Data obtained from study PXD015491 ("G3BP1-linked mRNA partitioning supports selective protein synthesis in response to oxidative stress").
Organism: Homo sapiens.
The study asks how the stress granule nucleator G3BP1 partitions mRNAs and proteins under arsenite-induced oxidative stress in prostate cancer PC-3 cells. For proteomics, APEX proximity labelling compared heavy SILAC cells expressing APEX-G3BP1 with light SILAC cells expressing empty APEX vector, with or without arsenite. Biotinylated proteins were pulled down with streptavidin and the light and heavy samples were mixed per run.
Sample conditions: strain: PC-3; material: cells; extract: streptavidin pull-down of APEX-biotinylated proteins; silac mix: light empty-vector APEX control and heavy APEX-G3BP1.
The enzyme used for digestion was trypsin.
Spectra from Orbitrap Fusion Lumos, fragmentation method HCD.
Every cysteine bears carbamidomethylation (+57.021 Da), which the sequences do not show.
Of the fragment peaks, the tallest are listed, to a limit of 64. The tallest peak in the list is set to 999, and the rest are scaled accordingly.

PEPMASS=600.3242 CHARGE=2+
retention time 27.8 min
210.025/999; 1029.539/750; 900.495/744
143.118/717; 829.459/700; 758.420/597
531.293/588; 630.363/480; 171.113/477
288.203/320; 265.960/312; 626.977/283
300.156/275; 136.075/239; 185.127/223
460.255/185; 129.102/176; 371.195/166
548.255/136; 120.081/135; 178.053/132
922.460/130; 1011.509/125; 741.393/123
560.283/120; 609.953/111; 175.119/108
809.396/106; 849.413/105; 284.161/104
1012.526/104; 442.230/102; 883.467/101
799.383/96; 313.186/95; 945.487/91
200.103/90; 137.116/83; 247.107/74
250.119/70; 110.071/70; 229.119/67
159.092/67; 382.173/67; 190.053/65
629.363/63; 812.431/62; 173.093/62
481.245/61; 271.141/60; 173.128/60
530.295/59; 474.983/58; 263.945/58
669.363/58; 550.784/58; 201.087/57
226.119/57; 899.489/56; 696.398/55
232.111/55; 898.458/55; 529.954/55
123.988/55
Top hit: AVEAAQVAFQR(+10.01) (very strong)
Elemental formula: C46[13C]6H84N12[15N]4O16
Monoisotopic mass: 1198.6334 Da
Mass error: +0.4 ppm
Explained intensity: 58%
Bonds covered: 9 of 10
From protein: Retinaldehyde dehydrogenase 3 (ALDH1A3, P47895)
Ion assignments:
120.08 Imm-F
143.12 a(2)
171.11 b(2)
173.09 EA-CO internal
185.13 y(1)
200.10 AQ internal
201.09 EA internal
229.12 VE internal
271.14 AAQ internal
300.16 b(3)
313.19 y(2)
371.20 b(4)
442.23 b(5)
460.26 y(3)
531.29 y(4)
630.36 y(5)
669.36 b(7)
741.39 y(6)-NH3
758.42 y(6)
812.43 y(7)-NH3
829.46 y(7)
883.47 y(8)-NH3
900.50 y(8)
1029.54 y(9)